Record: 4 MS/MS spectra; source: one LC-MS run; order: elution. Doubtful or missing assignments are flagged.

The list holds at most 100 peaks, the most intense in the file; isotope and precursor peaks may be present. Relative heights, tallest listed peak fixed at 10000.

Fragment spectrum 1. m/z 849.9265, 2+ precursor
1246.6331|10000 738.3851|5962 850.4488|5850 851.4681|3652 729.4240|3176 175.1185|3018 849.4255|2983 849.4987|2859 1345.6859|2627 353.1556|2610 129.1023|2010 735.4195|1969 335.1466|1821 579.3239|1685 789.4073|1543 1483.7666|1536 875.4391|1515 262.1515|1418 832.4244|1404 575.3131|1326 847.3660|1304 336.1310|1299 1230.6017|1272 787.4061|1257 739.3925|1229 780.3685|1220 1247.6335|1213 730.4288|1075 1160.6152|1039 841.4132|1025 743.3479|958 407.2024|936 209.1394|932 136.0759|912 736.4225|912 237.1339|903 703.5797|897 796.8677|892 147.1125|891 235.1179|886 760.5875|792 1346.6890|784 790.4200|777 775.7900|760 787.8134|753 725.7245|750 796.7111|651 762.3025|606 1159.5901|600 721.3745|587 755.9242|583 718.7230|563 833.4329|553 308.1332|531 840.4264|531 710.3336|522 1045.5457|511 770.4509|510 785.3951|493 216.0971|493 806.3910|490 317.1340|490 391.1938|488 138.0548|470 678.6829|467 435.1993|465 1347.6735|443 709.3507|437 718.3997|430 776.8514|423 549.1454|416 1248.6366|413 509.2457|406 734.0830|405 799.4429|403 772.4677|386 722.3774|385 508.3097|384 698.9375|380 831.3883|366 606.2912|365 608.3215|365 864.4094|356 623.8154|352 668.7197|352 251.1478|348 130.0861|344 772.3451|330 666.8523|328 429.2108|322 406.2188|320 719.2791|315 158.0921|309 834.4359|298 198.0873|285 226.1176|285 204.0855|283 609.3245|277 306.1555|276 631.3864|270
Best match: QSHVSGGGIHPHLESR as its M+1 isotope
Assignment confidence: 99%
Mods: none | Calculated monoisotopic mass: 1696.8394 Da | Measured neutral mass: 1697.838 Da (M+1 peak) | Order taken from the database: P11-L13
Fragment annotation: 1246.6331 y12 | 738.3851 y6 | 175.1185 y1 | 849.4255 prec^2 | 1345.6859 y13 | 353.1556 b3 | 335.1466 b3-H2O | 875.4391 y7 | 262.1515 y2 | 336.1310 b3-NH3 | 739.3925 y6 13C | 1247.6335 y12 13C | 209.1394 internal HV-CO | 237.1339 internal HV | 235.1179 internal HP | 1346.6890 y13 13C | 1159.5901 y11 | 721.3745 y6-NH3 | 840.4264 prec-H2O^2 | 710.3336 b8 | 1045.5457 y9 | 785.3951 y15^2 | 216.0971 b2 | 806.3910 b9-NH3 | 391.1938 y3 | 435.1993 b4-NH3 | 1248.6366 y12 13C2 | 722.3774 y6-NH3 13C | 623.8154 y12^2 | 251.1478 internal IH | 158.0921 y1-NH3 | 198.0873 b2-H2O

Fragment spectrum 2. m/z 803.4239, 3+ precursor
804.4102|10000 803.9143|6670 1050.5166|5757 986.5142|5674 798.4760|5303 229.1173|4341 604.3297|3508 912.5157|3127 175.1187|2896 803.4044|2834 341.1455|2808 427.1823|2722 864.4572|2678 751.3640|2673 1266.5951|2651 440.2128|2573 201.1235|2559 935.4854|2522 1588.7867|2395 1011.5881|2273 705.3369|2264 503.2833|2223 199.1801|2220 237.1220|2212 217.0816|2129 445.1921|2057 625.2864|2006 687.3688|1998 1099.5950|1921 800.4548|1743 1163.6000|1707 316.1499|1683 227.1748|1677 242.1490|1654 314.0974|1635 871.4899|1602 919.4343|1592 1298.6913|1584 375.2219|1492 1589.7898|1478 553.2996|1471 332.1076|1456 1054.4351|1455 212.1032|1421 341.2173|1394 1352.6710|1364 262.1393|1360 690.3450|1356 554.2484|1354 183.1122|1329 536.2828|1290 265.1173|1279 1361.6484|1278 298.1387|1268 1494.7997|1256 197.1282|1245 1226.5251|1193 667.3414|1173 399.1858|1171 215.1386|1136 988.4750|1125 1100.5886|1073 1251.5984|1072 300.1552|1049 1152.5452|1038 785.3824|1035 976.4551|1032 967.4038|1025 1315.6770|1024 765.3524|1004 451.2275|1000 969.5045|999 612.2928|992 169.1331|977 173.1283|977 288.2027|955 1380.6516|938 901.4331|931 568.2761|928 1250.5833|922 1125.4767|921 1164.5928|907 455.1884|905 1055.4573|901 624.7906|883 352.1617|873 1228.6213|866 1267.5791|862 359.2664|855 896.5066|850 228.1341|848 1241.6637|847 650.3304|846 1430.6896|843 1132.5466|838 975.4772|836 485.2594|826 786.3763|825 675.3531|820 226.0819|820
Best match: QNKVDHVN[Deamidated]GFGSIVNPNEVLVK
Assignment confidence: 55%
Next best: QN[Deamidated]KVDHVNGFGSIVNPNEVLVK - 5%
Measured neutral mass: 2407.250 Da
Fragment annotation for the first candidate: 798.4760 y7 | 912.5157 y8 | 1266.5951 b12-H2O | 1011.5881 y9 | 705.3369 b6-NH3 | 919.4343 b8-NH3 | 690.3450 b13-H2O^2 | 976.4551 b9-NH3 | 1380.6516 b13-NH3 | 568.2761 b5-NH3 | 1267.5791 b12-NH3 | 359.2664 y3 | 975.4772 b9-H2O | 226.0819 b2-NH3

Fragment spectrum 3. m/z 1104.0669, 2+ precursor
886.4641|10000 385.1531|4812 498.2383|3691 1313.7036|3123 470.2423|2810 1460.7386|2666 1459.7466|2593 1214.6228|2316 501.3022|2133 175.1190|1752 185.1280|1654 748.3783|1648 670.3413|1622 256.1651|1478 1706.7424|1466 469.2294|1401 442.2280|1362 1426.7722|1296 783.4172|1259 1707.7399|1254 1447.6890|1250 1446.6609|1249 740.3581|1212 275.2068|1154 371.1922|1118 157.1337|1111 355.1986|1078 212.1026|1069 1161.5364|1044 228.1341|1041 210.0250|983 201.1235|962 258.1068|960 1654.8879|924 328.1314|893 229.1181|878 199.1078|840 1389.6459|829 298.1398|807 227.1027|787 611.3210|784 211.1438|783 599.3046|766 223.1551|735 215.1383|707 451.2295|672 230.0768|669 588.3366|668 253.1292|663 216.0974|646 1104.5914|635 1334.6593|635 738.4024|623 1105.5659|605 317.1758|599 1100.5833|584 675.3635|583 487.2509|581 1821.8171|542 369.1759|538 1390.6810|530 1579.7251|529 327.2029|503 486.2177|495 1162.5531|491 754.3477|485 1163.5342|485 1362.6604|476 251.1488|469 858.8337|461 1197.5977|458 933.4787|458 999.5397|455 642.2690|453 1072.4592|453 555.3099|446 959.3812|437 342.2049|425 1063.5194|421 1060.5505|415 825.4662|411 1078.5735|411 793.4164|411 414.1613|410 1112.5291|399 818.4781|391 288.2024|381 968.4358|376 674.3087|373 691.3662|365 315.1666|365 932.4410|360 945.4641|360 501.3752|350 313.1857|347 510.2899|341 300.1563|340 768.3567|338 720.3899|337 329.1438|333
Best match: C[Pyro-carbamidomethyl]ALGIIHPNSDIDGMEILKK
Assignment confidence: 70%
Measured neutral mass: 2206.119 Da
Fragment annotation: 385.1531 b4 | 498.2383 b5 | 470.2423 a5 | 1460.7386 y13 13C | 1459.7466 y13 | 748.3783 b7 | 1706.7424 b16 | 1707.7399 b16 13C | 1446.6609 b14 | 275.2068 y2 | 1161.5364 b11 | 328.1314 b3 | 1389.6459 b13 | 611.3210 b6 | 642.2690 internal PNSDID | 414.1613 internal PNSD | 818.4781 y7 | 501.3752 y4

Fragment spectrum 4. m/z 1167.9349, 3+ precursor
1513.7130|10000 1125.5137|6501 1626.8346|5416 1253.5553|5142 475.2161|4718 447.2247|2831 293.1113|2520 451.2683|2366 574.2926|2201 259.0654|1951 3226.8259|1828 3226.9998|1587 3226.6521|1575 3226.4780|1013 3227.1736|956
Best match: SNIAQSTIYPLLPDYVVLFIQSNLTNEYER as its M+1 isotope
Assignment confidence: 45%
Next best: SN[Deamidated]IAQSTIYPLLPDYVVLFIQSNLTNEYER - 10%
The 1 Da shift has two readings: isotope or deamidation.
Measured neutral mass: 3500.783 Da (M+1 peak)
Fragment annotation for the first candidate: 1513.7130 y12 | 1125.5137 y9 | 1626.8346 y13 | 1253.5553 y10 | 475.2161 internal PDYV | 293.1113 internal EY

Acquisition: Material from Schistosoma mansoni was analysed. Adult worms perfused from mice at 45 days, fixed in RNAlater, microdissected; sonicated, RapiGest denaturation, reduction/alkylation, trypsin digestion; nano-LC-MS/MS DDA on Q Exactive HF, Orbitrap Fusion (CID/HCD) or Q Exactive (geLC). The sample: material: male head; time: adult, 45 days after mouse infection; sex: male. For digestion, trypsin was used.